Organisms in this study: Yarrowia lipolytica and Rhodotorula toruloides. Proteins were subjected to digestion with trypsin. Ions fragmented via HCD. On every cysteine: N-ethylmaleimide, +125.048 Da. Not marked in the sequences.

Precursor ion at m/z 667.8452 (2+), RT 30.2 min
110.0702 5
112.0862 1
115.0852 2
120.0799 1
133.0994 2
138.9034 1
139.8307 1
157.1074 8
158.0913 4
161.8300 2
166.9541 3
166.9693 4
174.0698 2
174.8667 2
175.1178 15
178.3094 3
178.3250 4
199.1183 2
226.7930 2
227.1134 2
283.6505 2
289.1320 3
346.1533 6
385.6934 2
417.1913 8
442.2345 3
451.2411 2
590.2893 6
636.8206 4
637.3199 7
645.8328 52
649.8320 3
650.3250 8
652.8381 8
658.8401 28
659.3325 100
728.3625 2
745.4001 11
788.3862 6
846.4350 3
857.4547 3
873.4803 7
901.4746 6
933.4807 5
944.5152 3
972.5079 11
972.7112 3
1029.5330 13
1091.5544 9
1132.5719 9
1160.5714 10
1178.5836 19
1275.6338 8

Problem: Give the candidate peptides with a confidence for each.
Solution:
* RSGTSTPTIAGMR: 0.99

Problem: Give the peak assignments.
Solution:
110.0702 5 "unassigned"
112.0862 1 "imm. R-NH3"
115.0852 2 "unassigned"
120.0799 1 "unassigned"
133.0994 2 "unassigned"
138.9034 1 "unassigned"
139.8307 1 "unassigned"
157.1074 8 "y1-H2O"
158.0913 4 "y1-NH3"
161.8300 2 "unassigned"
166.9541 3 "unassigned"
166.9693 4 "unassigned"
174.0698 2 "unassigned"
174.8667 2 "unassigned"
175.1178 15 "y1"
178.3094 3 "unassigned"
178.3250 4 "unassigned"
199.1183 2 "unassigned"
226.7930 2 "unassigned"
227.1134 2 "b2-NH3"
283.6505 2 "unassigned"
289.1320 3 "y2-NH3"
346.1533 6 "y3-NH3"
385.6934 2 "b8-H2O²⁺"
417.1913 8 "y4-NH3"
442.2345 3 "b9-H2O²⁺"
451.2411 2 "b9²⁺"
590.2893 6 "b6"
636.8206 4 "unassigned"
637.3199 7 "unassigned"
645.8328 52 "unassigned"
649.8320 3 "unassigned"
650.3250 8 "unassigned"
652.8381 8 "unassigned"
658.8401 28 "precursor-H2O²⁺"
659.3325 100 "precursor-NH3²⁺"
728.3625 2 "unassigned"
745.4001 11 "y7"
788.3862 6 "b8"
846.4350 3 "unassigned"
857.4547 3 "unassigned"
873.4803 7 "a9"
901.4746 6 "b9"
933.4807 5 "y9"
944.5152 3 "a10"
972.5079 11 "b10"
972.7112 3 "unassigned"
1029.5330 13 "b11"
1091.5544 9 "y11"
1132.5719 9 "a12"
1160.5714 10 "b12"
1178.5836 19 "y12"
1275.6338 8 "unassigned"

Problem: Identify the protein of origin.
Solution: RHTO0S05e09714g1_1 (RHTO0S_05e09714g, A0A061ATQ5, Rhodotorula toruloides), residues 1104 to 1116 (not unique: other genes encoding it, 2).

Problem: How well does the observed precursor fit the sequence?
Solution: Theoretical m/z = 667.8459, thus error = -1.0 ppm.

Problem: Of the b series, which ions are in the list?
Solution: b6, b8, b9, b10, b11 and b12.

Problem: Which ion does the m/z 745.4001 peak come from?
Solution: m/z 745.4001 is assigned as y7, that is, the last 7 residues (PTIAGMR), charge 1+.